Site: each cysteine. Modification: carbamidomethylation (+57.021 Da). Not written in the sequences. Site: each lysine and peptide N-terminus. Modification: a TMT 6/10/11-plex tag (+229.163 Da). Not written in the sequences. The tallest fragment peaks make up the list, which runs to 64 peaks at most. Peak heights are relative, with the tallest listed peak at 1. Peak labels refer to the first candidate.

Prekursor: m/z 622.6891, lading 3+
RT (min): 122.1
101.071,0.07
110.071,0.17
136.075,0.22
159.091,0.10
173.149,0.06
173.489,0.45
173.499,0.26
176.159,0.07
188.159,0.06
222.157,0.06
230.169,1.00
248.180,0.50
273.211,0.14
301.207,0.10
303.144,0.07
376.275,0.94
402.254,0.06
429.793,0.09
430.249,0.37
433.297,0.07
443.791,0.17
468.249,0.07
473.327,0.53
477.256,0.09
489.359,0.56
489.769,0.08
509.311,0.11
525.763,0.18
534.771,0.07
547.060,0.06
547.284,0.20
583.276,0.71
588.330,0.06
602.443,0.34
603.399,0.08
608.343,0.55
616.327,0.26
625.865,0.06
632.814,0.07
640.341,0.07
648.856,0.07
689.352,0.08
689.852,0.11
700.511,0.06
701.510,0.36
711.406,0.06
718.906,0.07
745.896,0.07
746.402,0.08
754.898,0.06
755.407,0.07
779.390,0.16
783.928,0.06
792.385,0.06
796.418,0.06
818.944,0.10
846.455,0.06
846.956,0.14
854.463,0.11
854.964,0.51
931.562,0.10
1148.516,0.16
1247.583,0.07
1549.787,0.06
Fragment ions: 376.275 -> y1 +K, 489.359 -> y2 +L, 602.443 -> y3 +L, 701.510 -> y4 +V, 931.562 -> y6 +DD, 625.865 -> y8(2+) +YR, 718.906 -> y9(2+) +W, 301.207 -> b1 +A, 430.249 -> b2 +E, 616.327 -> b3 +W, 779.390 -> b4 +Y, 468.249 -> b5(2+) +R, 525.763 -> b6(2+) +D, 583.276 -> b7(2+) +D, 632.814 -> b8(2+) +V, 689.352 -> b9(2+) +L, 745.896 -> b10(2+) +L, 1148.516 -> b7-17, 1247.583 -> b8-17, 273.211 -> a1, 402.254 -> a2, 588.330 -> a3, 136.075 -> imm(Y), 159.091 -> imm(W), 230.169 -> cleaved tag, 689.852 -> b9(2+) isotope, 746.402 -> b10(2+) isotope
First choice: AEWYRDDVLLK [99%]
Chemical formula: C81[13C]8H138N18[15N]2O23
Theoretical neutral mass: 1865.0453 Da
Error: +0.1 ppm
Share of listed intensity explained: 55%
Bonds covered: 10 of 10
Order not fixed by the main ion series: none

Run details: The biological material was derived from Sus scrofa domesticus. Experimental condition: strain: Large White; material: myocardial tissue. The peptides result from digestion with trypsin. MS2 spectra: HCD, acquired on Orbitrap Fusion.